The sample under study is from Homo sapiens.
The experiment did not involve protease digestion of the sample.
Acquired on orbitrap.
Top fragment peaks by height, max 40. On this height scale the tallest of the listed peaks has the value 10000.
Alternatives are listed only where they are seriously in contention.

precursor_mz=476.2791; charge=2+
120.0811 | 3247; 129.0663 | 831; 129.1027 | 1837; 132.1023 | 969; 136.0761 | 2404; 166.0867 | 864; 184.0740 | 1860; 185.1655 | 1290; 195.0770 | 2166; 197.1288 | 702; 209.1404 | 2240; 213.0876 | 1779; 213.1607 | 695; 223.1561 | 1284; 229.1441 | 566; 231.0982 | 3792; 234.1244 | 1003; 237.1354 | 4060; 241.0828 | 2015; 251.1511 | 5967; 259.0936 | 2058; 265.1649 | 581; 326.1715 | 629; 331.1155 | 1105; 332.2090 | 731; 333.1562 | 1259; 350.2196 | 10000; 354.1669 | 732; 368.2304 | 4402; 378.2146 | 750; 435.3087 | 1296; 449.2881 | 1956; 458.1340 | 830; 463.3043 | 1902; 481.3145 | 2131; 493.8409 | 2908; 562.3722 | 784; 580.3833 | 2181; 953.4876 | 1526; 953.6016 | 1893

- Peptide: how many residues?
  Residue count: 8.

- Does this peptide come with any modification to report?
  None.

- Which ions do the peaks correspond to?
  132.1023 = y1; 213.1607 = y2-H2O; 231.0982 = a2; 241.0828 = b2-H2O; 259.0936 = b2; 350.2196 = y3-H2O; 354.1669 = b3-H2O; 368.2304 = y3; 449.2881 = internal-VLHV; 463.3043 = y4-H2O; 481.3145 = y4; 580.3833 = y5

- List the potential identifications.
  EEIVLHVL
Conf.: 99%
Other candidates: none

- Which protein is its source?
  Leucine-rich repeat serine/threonine-protein kinase 2 (LRRK2, Q5S007), residues 219 to 226.

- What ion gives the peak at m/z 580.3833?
  m/z 580.3833, ion y5, the last 5 residues (VLHVL), charge 1+.

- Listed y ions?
  y1, y3, y4 and y5.